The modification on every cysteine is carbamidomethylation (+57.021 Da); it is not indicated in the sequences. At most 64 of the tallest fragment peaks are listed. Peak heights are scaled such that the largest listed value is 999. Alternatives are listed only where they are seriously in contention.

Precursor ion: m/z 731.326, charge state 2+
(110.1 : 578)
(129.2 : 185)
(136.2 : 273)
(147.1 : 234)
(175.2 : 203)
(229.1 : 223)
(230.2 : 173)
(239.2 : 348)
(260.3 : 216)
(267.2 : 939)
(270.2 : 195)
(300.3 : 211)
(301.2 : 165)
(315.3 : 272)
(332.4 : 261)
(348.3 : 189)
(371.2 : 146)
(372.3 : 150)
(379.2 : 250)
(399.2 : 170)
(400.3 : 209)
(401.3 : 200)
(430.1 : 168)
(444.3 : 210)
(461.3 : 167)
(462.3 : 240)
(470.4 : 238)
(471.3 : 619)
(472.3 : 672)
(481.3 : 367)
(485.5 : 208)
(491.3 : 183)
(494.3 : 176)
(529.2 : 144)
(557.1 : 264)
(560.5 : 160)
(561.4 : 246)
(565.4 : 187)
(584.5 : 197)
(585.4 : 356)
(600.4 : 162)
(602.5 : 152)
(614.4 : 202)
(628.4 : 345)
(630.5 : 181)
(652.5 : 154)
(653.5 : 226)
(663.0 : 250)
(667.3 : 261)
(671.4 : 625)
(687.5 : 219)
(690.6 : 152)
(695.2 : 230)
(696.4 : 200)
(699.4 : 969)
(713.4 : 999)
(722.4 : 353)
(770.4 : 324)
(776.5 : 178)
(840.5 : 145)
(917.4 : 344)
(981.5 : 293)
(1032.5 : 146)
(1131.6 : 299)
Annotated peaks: {"175.2": "y1 +R", "379.2": "y3 +GM(+15.99)", "494.3": "y4 +D", "981.5": "y8", "491.3": "y8²⁺", "663.0": "y11²⁺ +EVD", "267.2": "b2 +HE", "481.3": "b4 +VD", "628.4": "b5 +F", "348.3": "b3-H2O", "239.2": "a2", "600.4": "a5", "722.4": "precursor-H2O²⁺"}
Best candidate: HEVDFPKDDGM(+15.99)R [almost certain, 99%]
Mods: oxidation on M11
Molecular formula: C61H92N18O22S
Calculated monoisotopic mass: 1460.6354 Da
Share of listed intensity explained: 23%
Cleavages seen: 7 of 11
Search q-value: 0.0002
Precursor neutral mass: 1460.637 Da
Order taken from the database: V3-D4, P6-D8, G10-M11

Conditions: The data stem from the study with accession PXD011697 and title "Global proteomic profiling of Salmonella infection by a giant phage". The sample originates from Salmonella phage SPN3US. Sample details: material: cells; medium: M9CA medium with glucose. The peptides result from digestion with trypsin. The instrument was Orbitrap Fusion Lumos. Expect fragment mass errors of up to 0.5 m/z.